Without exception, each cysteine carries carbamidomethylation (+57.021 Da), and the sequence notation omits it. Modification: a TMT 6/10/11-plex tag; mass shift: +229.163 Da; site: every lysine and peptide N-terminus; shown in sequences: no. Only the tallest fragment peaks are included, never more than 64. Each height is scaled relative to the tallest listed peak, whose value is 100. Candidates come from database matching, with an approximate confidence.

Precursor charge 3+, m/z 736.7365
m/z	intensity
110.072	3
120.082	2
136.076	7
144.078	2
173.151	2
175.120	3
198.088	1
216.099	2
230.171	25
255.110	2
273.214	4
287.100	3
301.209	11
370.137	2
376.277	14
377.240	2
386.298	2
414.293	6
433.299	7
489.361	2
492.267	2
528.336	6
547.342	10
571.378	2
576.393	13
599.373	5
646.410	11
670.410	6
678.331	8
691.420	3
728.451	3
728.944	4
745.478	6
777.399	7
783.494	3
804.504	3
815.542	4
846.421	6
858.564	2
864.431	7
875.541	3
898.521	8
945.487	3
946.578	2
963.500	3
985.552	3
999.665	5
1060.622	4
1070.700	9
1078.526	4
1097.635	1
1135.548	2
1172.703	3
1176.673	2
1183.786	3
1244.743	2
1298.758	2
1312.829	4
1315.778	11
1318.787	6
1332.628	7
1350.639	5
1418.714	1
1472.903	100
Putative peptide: FDGEVSVDGNTLVVNGK - 99%
PTMs: only the fixed ones
Theoretical neutral mass: 2207.1840 Da
Share of listed intensity explained: 34%
Bond coverage: 14 of 16
Precursor neutral mass: 2207.188 Da
Order not shown by the fragments: G3-E4, N10-T11
What each peak is: 120.082 imm. F; 230.171 whole tag; 287.100 int DGN; 376.277 y1; 377.240 b1; 433.299 y2; 492.267 b2; 547.342 y3; 646.410 y4; 678.331 b4; 728.451 y5-NH3; 745.478 y5; 777.399 b5; 846.421 b6-H2O; 858.564 y6; 864.431 b6; 945.487 b7-H2O; 963.500 b7; 1078.526 b8; 1135.548 b9; 1332.628 b11-H2O; 1350.639 b11

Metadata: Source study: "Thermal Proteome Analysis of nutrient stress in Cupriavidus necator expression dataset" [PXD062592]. Source species: Cupriavidus necator H16. The sample: strain: H16; material: cells. Proteins were subjected to digestion with trypsin. MS used: Q Exactive. Fragment m/z values are singly charged equivalents where a charge could be assigned, and as recorded otherwise.